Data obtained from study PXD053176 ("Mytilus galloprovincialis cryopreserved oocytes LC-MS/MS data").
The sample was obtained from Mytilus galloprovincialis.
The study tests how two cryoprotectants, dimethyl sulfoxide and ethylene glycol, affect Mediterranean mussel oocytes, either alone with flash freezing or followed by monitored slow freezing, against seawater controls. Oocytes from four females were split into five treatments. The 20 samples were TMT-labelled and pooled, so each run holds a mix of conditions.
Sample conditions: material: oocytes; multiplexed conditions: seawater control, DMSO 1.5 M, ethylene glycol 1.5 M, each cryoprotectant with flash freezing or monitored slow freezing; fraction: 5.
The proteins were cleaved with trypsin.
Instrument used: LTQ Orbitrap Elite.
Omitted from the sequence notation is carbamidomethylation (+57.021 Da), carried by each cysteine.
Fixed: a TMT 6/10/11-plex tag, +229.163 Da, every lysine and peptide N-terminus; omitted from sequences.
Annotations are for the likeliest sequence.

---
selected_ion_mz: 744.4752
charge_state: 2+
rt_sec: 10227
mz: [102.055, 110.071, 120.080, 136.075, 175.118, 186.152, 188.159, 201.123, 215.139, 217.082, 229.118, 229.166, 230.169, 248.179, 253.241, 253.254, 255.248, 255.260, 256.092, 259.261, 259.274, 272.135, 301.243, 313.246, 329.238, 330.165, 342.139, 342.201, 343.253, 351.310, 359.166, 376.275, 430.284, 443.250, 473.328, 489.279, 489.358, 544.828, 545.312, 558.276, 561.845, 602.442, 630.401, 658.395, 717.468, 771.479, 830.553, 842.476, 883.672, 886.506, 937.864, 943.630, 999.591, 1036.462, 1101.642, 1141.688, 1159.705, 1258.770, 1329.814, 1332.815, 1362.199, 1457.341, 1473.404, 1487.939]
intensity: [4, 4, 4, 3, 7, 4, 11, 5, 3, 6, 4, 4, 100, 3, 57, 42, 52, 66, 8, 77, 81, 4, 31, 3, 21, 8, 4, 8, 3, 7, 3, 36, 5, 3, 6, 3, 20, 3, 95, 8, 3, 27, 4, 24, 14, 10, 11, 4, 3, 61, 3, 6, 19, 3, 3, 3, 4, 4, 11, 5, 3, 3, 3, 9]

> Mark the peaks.
376.275 = y1 +K, 489.358 = y2 +I, 602.442 = y3 +I, 717.468 = y4 +D, 830.553 = y5 +I, 943.630 = y6 +I, 1159.705 = y8 +TD, 329.238 = b1 +V, 430.284 = b2 +T, 545.312 = b3 +D, 658.395 = b4 +I, 771.479 = b5 +I, 886.506 = b6 +D, 999.591 = b7 +I, 301.243 = a1, 630.401 = a4, 1487.939 = p, 330.165 = int(TDI), 342.201 = int(DII), 443.250 = int(TDII), 230.169 = whole tag

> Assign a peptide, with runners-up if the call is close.
VTDIIDIIK
How sure: probable

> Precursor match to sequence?
Since the calculated m/z is 744.4761, the error works out to -1.2 ppm.